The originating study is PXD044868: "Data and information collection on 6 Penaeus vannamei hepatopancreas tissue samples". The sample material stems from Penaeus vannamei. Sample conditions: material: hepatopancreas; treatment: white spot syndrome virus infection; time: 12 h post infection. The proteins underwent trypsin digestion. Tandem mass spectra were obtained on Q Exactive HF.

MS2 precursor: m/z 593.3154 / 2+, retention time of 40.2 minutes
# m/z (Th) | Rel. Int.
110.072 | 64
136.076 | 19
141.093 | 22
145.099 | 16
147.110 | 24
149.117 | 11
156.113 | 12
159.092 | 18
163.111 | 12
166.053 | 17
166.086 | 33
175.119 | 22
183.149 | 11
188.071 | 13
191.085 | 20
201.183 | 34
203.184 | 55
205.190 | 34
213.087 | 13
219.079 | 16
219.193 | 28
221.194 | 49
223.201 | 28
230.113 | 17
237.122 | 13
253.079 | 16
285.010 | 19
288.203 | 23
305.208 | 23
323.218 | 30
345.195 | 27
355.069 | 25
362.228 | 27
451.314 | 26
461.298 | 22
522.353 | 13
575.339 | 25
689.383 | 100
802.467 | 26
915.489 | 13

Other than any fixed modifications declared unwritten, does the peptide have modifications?
Yep: an iTRAQ 8-plex tag on the N-terminus and oxidation on M6.

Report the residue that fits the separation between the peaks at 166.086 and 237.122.
For a gap of 71.036, the match is alanine (A), with residue mass 71.037.

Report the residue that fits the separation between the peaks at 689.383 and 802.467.
Difference 113.084, in line with leucine or isoleucine (L/I) (residue mass 113.084).

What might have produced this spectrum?
[iTRAQ8plex]-GVNNIM[Oxidation]AF
Probability: 0.99

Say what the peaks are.
| m/z | ion |
|---|---|
| 166.086 | y1 |
| 237.122 | y2 |
| 362.228 | b1 |
| 461.298 | b2 |
| 575.339 | b3 |
| 689.383 | b4 |
| 802.467 | b5 |
| 305.208 | whole tag |

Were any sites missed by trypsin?
None were missed.